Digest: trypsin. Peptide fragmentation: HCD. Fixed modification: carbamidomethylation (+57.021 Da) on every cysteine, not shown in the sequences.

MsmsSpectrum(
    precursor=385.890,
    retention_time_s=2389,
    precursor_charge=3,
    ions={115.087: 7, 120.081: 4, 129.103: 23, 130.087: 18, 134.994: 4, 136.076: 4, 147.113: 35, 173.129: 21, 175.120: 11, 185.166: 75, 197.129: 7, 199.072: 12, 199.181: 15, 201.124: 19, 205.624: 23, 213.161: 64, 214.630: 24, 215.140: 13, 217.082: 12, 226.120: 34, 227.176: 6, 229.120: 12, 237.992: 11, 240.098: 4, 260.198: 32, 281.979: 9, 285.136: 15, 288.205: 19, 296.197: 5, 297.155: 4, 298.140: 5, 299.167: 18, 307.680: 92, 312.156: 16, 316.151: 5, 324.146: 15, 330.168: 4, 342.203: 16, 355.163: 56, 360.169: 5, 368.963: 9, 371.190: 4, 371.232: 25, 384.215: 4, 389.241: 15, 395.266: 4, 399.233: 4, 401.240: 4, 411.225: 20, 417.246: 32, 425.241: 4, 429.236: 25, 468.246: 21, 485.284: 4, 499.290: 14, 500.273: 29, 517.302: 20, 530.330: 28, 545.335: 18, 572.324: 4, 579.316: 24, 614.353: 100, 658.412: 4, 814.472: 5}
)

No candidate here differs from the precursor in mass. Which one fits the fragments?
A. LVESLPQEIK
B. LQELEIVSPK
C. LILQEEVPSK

A, i.e. LVESLPQEIK.

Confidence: 90%
Peak labels: 129.103 is y1-H2O; 130.087 is y1-NH3; 147.113 is y1; 173.129 is int(SL-CO); 185.166 is a2; 199.072 is int(ES-H2O); 201.124 is int(SL); 213.161 is b2; 217.082 is int(ES); 226.120 is int(PQ); 229.120 is int(VE); 260.198 is y2; 298.140 is int(VES-H2O); 299.167 is y5-NH3^2; 307.680 is y5^2; 312.156 is int(ESL-H2O); 316.151 is int(VES); 330.168 is int(ESL); 342.203 is b3; 355.163 is int(PQE); 371.232 is y3-H2O; 389.241 is y3; 401.240 is a4; 411.225 is b4-H2O; 429.236 is b4; 468.246 is int(LPQE); 499.290 is y4-H2O; 500.273 is y4-NH3; 517.302 is y4; 614.353 is y5; 814.472 is y7